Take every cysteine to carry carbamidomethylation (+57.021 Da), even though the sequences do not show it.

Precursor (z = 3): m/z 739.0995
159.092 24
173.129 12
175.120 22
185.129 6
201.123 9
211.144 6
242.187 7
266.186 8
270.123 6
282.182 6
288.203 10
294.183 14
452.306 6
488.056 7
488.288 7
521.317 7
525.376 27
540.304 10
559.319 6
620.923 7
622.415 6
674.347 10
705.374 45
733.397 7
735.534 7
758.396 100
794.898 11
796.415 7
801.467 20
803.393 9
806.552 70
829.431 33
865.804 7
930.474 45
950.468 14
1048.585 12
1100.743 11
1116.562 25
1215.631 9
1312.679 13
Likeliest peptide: ALLKVPLAPPVWTAPTFTHR
Match confidence: 0.99
Chemical formula: C107H167N27O24
Monoisotopic mass: 2214.2677 Da
Matched intensity: 69%
Protein's organism: Homo sapiens
Measured neutral mass: 2214.277 Da
Residues whose order the peaks leave open: A1-L2, L3-V5, P6-A8, P15-H19
Assignments:
159.092 24 W immonium
173.129 12 ?
175.120 22 y1
185.129 6 b2
201.123 9 ?
211.144 6 int. PL
242.187 7 int. LK
266.186 8 ?
270.123 6 ?
282.182 6 int. PLA
288.203 10 ?
294.183 14 int. PPV
452.306 6 b9++
488.056 7 ?
488.288 7 ?
521.317 7 ?
525.376 27 b5
540.304 10 ?
559.319 6 ?
620.923 7 ?
622.415 6 ?
674.347 10 ?
705.374 45 y12++
733.397 7 ?
735.534 7 ?
758.396 100 y6
794.898 11 ?
796.415 7 ?
801.467 20 ?
803.393 9 ?
806.552 70 b8
829.431 33 y7
865.804 7 ?
930.474 45 y8
950.468 14 ?
1048.585 12 ?
1100.743 11 ?
1116.562 25 y9
1215.631 9 y10
1312.679 13 y11

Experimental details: The origin of the sample is Homo sapiens. Conditions of this sample: treatment: SP1 motif DNA; method: label-free; reduction/alkylation: DTT and iodoacetamide. The proteins had been digested by trypsin. Peptides were fragmented with HCD.